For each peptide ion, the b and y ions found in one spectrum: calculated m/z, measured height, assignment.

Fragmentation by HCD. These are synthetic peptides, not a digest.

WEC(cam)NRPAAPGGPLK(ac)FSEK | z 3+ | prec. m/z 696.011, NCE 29
147.113 26 y1
316.129 15 b2
363.187 8 y3
445.753 19 y7(2+)
474.263 5 y8(2+)
493.219 8 b8(2+)
510.256 19 y4
551.301 100 y10(2+)
586.819 5 y11(2+)
680.361 20 y5
805.936 22 y15(2+)
885.951 87 y16(2+)
890.498 17 y7
947.520 21 y8
950.473 67 y17(2+)
985.431 47 b8
1004.541 29 y9
1101.594 35 y10

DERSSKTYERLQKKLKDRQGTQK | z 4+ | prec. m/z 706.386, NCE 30
147.113 67 y1
359.204 33 y6(2+)
583.980 33 b14(3+)
621.674 33 b15(3+)
664.373 67 b16(3+)
811.418 33 b13(2+)
875.466 33 b14(2+)
892.811 100 b22(3+)

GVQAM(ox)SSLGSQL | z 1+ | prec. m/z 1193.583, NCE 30
260.160 37 y2
285.156 90 b3
356.193 100 b4
503.228 81 b5
517.298 37 y5
590.260 63 b6
604.330 31 y6
677.292 56 b7
790.376 61 b8

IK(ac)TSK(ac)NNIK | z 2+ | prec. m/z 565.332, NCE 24
147.113 5 y1
284.197 43 b2
385.245 9 b3
435.738 2 b7(2+)
488.283 3 y4
508.790 27 y8(2+)
658.388 2 y5
745.420 17 y6
846.468 100 y7
870.468 2 b7
983.552 3 b8
1016.573 7 y8

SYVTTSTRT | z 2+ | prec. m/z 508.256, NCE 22
120.066 2 y1
251.103 100 b2
276.167 2 y2
333.674 1 y6(2+)
350.171 39 b3
377.214 6 y3
383.209 16 y7(2+)
448.727 7 b8(2+)
451.219 12 b4
464.246 18 y4
464.740 3 y8(2+)
552.266 1 b5
565.294 26 y5
666.342 68 y6
765.410 44 y7
896.447 1 b8

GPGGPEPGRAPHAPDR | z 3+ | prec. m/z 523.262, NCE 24
155.081 16 b2
175.119 14 y1
212.103 9 b3
269.124 33 b4
346.677 4 y6(2+)
366.177 2 b5
387.199 6 y3
438.720 4 b10(2+)
458.236 5 y4
487.246 4 b11(2+)
495.220 10 b6
537.284 55 y10(2+)
555.776 9 b12(2+)
591.294 10 b13(2+)
595.295 2 y5
601.805 6 y11(2+)
650.331 97 y12(2+)
678.842 32 y13(2+)
692.347 2 y6
697.334 19 b15(2+)
707.353 100 y14(2+)
876.432 2 b10

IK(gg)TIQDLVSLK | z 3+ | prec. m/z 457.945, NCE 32
147.113 36 y1
223.652 3 y4(2+)
229.142 2 b3(2+)
260.197 27 y2
280.194 2 y5(2+)
285.684 3 b4(2+)
347.229 93 y3
349.713 4 b5(2+)
356.229 27 b2
401.737 2 y7(2+)
407.227 3 b6(2+)
446.297 100 y4
457.277 58 b3
458.279 12 y8(2+)
559.381 37 y5
570.361 40 b4
629.872 2 y10(2+)
674.408 82 y6
698.420 5 b5
802.467 17 y7
813.446 26 b6
915.551 2 y8
926.531 2 b7
1016.599 2 y9

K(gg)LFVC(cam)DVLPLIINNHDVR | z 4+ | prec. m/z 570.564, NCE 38
175.119 19 y1
263.640 3 y4(2+)
274.187 99 y2
301.687 3 b4(2+)
320.662 2 y5(2+)
356.229 17 b2
377.683 10 y6(2+)
389.214 11 y3
397.560 19 y10(3+)
434.225 19 y7(2+)
439.215 6 b6(2+)
490.767 39 y8(2+)
503.298 37 b3
526.273 14 y4
547.309 17 y9(2+)
595.836 56 y10(2+)
602.366 42 b4
640.316 22 y5
652.378 6 y11(2+)
754.359 74 y6
762.397 9 b5
867.443 100 y7
877.424 67 b6
976.492 40 b7
980.527 62 y8
1093.611 18 y9
1190.664 7 y10

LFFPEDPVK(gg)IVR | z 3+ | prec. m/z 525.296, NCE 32
175.119 9 y1
261.160 36 b2
274.187 7 y2
315.208 2 y4(2+)
387.271 15 y3
408.228 3 b3
413.269 32 y6(2+)
470.782 4 y7(2+)
535.304 2 y8(2+)
583.830 100 y9(2+)
629.409 29 y4
657.364 36 y10(2+)
728.478 8 y5
749.350 4 b6
825.531 61 y6
940.557 36 y7
1069.600 24 y8
1166.653 13 y9

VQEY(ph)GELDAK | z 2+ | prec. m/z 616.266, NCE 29
147.113 12 y1
218.150 44 y2
228.134 61 b2
333.177 23 y3
357.177 11 b3
446.261 18 y4
502.702 5 y8(2+)
566.732 37 y9(2+)
575.304 4 y5
600.207 7 b4
632.325 26 y6
786.271 4 b6
875.355 39 y7
1004.397 100 y8
1014.382 5 b8
1132.456 1 y9

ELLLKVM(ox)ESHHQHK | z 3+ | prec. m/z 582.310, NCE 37
147.113 90 y1
243.134 100 b2
284.172 53 y2
343.678 12 y5(2+)
356.218 22 b3
387.194 10 y6(2+)
412.230 18 y3
525.233 20 y8(2+)
549.289 48 y4
574.767 24 y9(2+)
638.814 33 y10(2+)
686.348 28 y5
695.356 11 y11(2+)
731.380 9 b12(2+)
751.898 8 y12(2+)
773.380 22 y6
902.423 17 y7
1049.458 9 y8